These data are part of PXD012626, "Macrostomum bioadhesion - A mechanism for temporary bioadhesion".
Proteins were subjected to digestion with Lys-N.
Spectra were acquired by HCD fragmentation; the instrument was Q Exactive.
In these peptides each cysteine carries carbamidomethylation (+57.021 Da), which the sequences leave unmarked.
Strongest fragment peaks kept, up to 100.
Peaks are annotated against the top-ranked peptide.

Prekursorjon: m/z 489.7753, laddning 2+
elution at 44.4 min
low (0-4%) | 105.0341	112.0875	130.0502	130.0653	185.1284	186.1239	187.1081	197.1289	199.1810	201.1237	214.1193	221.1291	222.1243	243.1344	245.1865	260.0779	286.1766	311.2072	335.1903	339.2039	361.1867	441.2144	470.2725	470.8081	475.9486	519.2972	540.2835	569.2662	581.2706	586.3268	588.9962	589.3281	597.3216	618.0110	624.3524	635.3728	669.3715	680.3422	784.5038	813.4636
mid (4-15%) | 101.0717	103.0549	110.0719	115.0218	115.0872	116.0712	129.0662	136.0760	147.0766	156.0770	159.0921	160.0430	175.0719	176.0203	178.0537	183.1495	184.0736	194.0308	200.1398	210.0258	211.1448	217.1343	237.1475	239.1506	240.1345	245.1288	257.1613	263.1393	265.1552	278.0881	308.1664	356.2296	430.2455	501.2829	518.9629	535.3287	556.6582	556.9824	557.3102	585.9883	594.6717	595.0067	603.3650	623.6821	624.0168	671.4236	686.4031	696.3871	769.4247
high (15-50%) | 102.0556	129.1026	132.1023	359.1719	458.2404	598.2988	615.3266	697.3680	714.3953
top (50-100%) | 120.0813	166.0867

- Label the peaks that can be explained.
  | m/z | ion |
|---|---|
| 101.0717 | Imm-Q |
| 120.0813 | Imm-F |
| 166.0867 | y1 |
| 239.1506 | b2-H2O |
| 240.1345 | b2-NH3 |
| 257.1613 | b2 |
| 265.1552 | y2 |
| 308.1664 | b5++ |
| 359.1719 | internal PFN |
| 361.1867 | internal FNV |
| 458.2404 | internal PFNV |
| 501.2829 | b4 |
| 557.3102 | internal PFNVV |
| 597.3216 | b5-H2O |
| 598.2988 | b5-NH3 |
| 615.3266 | b5 |
| 686.4031 | a6 |
| 696.3871 | b6-H2O |
| 697.3680 | b6-NH3 |
| 714.3953 | b6 |
| 813.4636 | b7 |

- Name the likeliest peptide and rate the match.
  1) KQPFNVVF (99%)

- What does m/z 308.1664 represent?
  The peak at m/z 308.1664 is b5++: the first 5 residues (KQPFN), charge 2+.